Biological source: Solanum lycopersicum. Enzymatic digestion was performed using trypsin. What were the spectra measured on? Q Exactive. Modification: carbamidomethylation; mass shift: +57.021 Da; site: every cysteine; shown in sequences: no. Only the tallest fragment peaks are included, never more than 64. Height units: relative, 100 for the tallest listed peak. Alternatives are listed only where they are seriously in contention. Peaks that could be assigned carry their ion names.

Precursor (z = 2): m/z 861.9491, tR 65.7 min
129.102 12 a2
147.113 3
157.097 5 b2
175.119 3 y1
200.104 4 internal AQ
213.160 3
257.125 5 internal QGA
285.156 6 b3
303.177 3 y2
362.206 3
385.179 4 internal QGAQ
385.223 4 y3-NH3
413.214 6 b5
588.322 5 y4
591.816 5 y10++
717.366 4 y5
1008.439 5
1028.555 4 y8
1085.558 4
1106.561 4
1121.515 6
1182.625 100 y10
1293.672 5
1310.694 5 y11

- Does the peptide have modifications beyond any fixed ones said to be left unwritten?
  No, none to report.

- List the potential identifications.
  GVQGAQPGPTLEWVQR [99%]

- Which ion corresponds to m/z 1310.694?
  The annotation at m/z 1310.694 is y11, which stands for the last 11 residues (QPGPTLEWVQR), charge 1+.

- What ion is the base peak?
  The m/z 1182.625 peak is y10, meaning the last 10 residues (PGPTLEWVQR), charge 1+.

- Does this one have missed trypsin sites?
  No site was missed.

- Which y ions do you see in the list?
  y1, y2, y4, y5, y8, y10 and y11.